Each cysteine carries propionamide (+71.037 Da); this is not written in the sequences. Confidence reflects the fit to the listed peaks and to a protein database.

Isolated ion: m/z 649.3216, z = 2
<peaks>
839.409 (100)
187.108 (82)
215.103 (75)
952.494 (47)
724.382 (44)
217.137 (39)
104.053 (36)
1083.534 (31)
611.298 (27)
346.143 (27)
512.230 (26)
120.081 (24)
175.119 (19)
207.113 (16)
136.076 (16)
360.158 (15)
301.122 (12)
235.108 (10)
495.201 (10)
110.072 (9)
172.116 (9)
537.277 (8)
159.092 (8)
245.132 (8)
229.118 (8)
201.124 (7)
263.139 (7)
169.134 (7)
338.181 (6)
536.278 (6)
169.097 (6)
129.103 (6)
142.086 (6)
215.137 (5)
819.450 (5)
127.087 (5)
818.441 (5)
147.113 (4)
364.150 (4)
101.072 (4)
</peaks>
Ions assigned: 175.119: y1+; 338.181: y2+; 512.230: y3+; 611.298: y4+; 724.382: y5+; 839.409: y6+; 952.494: y7+; 1083.534: y8+; 215.103: b2+; 346.143: b3+; 495.201: y3-NH3+; 187.108: a2+; 201.124: int(ID-CO); 217.137: int(MI-CO); 229.118: int(ID); 245.132: int(MI); 360.158: int(MID); 104.053: immonium M; 136.076: immonium Y
Proposed peptides: {"DVMIDLVCYR": "99%"}
Calculated monoisotopic mass: 1296.6206 Da
Bond coverage: 8 of 9
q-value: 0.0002
Measured neutral mass: 1296.629 Da
Residues the ladder does not order: D1-V2

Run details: Peptides were generated by digestion with trypsin. The instrument was Q Exactive.